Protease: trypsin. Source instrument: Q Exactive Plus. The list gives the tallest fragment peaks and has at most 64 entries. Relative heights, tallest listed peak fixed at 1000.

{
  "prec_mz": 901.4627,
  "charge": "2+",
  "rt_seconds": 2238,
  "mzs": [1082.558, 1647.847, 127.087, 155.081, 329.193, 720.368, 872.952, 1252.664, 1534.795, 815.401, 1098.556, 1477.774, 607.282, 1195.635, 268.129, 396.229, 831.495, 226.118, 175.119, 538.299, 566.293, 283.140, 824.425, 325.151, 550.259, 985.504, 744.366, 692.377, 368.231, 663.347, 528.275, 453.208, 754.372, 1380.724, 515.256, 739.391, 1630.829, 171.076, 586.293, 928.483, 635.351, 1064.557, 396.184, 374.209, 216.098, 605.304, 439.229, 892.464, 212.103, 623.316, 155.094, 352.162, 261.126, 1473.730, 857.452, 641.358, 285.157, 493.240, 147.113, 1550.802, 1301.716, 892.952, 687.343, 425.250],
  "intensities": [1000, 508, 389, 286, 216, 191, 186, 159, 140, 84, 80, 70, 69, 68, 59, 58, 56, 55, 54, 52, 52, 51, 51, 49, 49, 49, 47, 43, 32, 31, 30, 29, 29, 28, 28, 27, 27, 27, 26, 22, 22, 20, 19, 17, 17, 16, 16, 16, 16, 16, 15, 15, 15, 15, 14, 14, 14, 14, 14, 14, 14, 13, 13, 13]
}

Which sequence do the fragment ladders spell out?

Precursor at m/z 901.4627 and 2+, hence neutral mass 1800.911 Da.

The y series goes from the C-terminus, and its starting value is water plus a proton (19.018):
y1 175.119: +156.101 = R
y3 329.193: +154.074 = perhaps G + P (order unknown)
y? 515.256: +186.063 = perhaps W, or A + D, or E + G (order unknown)
y? 586.293: +71.037 = A
y? 687.343: +101.050 = T
y? 744.366: +57.023 = G
y? 815.401: +71.035 = A
y? 928.483: +113.082 = L/I
y? 985.504: +57.021 = G
y? 1082.558: +97.054 = P
y? 1195.635: +113.077 = L/I
y? 1252.664: +57.029 = G
y? 1380.724: +128.060 = Q
y? 1477.774: +97.050 = P
y? 1534.795: +57.021 = G
y? 1647.847: +113.052 = P(+15.99)
From the last y ion to the whole peptide (MH+): 154.07 = perhaps G + P (order unknown)

The b ions, taken from the N-terminus, build up from a proton (1.007):
b2 155.081: +154.074 = perhaps G + P (order unknown)
b3 268.129: +113.048 = P(+15.99)
b4 325.151: +57.022 = G
b6 550.259: +225.108 = perhaps P + Q (order unknown)
b7 607.282: +57.023 = G
b8 720.368: +113.086 = L/I
b? 1473.730: +753.362 = an open gap
Taking water and the last b ion from MH+ leaves 310.18 = an open gap

So far the sequence reads [154.074 Da]P[+15.9949]GPQGLPGLAGTA[186.063 Da][154.074 Da]R, with masses in place of the unread parts. Each L may be isoleucine.

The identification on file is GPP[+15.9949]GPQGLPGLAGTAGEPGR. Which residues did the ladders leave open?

GP weighs 154.074, for the gap of 154.074.
GE weighs 186.064, for the gap of 186.063.
PG weighs 154.074, for the gap of 154.074.
Whole peptide: calculated 1800.912 Da, measured 1800.911.

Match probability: 90%
Identified fragments:
  127.09 a2
  155.08 b2
  171.08 P[+15.9949]G internal
  175.12 y1
  226.12 PQ internal
  268.13 b3
  283.14 GPQ internal
  325.15 b4
  329.19 y3
  396.18 P[+15.9949]GPQ internal
  453.21 P[+15.9949]GPQG internal
  493.24 PP[+15.9949]GPQ internal
  515.26 y5
  550.26 b6
  566.29 P[+15.9949]GPQGL internal
  586.29 y6
  607.28 b7
  687.34 y7
  692.38 a8
  720.37 b8
  739.39 y16++
  744.37 y8
  815.40 y9
  824.43 y18++
  872.95 y19++
  892.46 precursor-H2O++
  892.95 precursor-NH3++
  928.48 y10
  985.50 y11
  1064.56 y12-H2O
  1082.56 y12
  1098.56 b13-NH3
  1195.64 y13
  1252.66 y14
  1380.72 y15
  1473.73 b17
  1477.77 y16
  1534.80 y17
  1630.83 y18-NH3
  1647.85 y18